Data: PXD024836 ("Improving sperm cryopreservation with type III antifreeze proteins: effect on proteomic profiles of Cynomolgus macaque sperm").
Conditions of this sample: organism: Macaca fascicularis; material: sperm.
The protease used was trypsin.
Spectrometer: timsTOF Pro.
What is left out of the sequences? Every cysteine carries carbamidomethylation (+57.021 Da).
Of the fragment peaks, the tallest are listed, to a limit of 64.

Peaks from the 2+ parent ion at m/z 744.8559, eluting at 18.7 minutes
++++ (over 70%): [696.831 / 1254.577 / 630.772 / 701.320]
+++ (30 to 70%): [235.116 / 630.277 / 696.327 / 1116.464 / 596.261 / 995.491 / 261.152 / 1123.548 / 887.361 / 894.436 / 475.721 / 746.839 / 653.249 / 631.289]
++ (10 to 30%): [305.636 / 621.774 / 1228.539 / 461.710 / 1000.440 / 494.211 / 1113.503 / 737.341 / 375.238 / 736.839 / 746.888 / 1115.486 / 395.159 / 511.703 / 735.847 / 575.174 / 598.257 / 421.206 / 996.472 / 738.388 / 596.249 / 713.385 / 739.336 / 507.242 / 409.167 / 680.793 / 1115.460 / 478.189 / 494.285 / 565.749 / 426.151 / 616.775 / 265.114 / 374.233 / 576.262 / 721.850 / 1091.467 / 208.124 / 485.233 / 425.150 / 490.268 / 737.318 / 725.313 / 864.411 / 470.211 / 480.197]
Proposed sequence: PHMQTYEIDLNK, probability 99%
Formula: C65H101N17O21S
Theoretical neutral mass: 1487.7079 Da
Mass error: -7.1 ppm
Intensity explained: 34%
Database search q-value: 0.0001
Precursor neutral mass: 1487.697 Da
Residues whose order the peaks leave open: Y6-E7, N11-K12
Fragment assignments: b2 at 235.116, y2 at 261.152, y3 at 374.233, b4 at 494.211, internal-TYEI at 507.242, y11^2 at 696.327, y11^2 isotope at 696.831, prec-18^2 at 735.847, b7 at 887.361, y7 at 894.436, y8 at 995.491, b8 at 1000.440, b9 at 1115.460, y9 at 1123.548, y10 at 1254.577